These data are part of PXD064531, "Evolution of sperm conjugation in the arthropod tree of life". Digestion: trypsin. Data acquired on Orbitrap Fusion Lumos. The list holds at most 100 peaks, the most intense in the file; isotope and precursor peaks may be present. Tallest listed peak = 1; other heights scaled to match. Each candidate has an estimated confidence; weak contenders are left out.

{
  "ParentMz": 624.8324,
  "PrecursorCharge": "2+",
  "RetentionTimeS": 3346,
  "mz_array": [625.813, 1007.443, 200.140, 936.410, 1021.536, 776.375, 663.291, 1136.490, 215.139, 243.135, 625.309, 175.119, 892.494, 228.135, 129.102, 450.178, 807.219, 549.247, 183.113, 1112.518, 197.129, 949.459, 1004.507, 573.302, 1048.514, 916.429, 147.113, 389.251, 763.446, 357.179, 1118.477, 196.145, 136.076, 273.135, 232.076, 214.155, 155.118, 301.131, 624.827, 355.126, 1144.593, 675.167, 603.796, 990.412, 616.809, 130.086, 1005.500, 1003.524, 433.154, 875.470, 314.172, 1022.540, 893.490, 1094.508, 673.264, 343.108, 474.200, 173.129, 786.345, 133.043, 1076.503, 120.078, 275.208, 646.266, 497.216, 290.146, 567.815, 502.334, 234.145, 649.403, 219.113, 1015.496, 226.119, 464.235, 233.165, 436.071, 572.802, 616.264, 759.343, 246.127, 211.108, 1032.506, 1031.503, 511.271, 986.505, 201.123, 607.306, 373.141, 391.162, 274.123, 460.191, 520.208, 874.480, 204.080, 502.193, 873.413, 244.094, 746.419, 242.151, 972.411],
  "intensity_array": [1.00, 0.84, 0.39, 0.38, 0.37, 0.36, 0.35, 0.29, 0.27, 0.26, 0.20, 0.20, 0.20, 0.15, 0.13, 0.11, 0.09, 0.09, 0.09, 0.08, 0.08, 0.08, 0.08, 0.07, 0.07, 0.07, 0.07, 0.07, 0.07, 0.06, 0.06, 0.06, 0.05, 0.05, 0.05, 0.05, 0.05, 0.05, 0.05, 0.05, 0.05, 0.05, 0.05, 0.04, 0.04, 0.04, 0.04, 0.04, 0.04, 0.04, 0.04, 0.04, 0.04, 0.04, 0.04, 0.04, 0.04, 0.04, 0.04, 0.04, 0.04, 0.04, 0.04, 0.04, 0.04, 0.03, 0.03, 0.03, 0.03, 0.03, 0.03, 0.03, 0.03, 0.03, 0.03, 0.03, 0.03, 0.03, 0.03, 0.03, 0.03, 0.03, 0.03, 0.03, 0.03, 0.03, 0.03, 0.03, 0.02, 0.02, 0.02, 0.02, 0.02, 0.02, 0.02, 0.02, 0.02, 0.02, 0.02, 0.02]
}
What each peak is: [(147.11, "y1"), (275.21, "y2"), (389.25, "y3"), (502.33, "y4"), (649.40, "y5"), (763.45, "y6"), (892.49, "y7"), (1021.54, "y8"), (511.27, "y8^2"), (567.82, "y9^2"), (228.14, "b2"), (357.18, "b3"), (129.10, "y1-H2O"), (130.09, "y1-NH3"), (746.42, "y6-NH3"), (874.48, "y7-H2O"), (875.47, "y7-NH3"), (1003.52, "y8-H2O"), (1004.51, "y8-NH3"), (211.11, "b2-NH3"), (200.14, "a2"), (391.16, "int ENF"), (520.21, "int EENF"), (120.08, "immonium F"), (893.49, "y7 isotope"), (1022.54, "y8 isotope")]
Peptide matches:
* NLEENFLNKK, probability 99%
Modifications: none; Cleavages seen: 9 of 9; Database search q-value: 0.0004; From protein: Uncharacterized protein (g.21069, A0A1B6ENF8); Position in protein: 115-124; Measured neutral mass: 1247.650 Da; Residues whose order the peaks leave open: none
Further peaks fit a co-eluting peptide: IEAC[+57.0215]LNVC[+57.0215]DR, charge 2, m/z 625.29; its peaks: y1 175.12, b2 243.14, y2 290.15, b3 314.17, y3 450.18, b4 474.20, y4 549.25, y5 663.29, y6 776.38, y7 936.41, y8 1007.44, y9 1136.49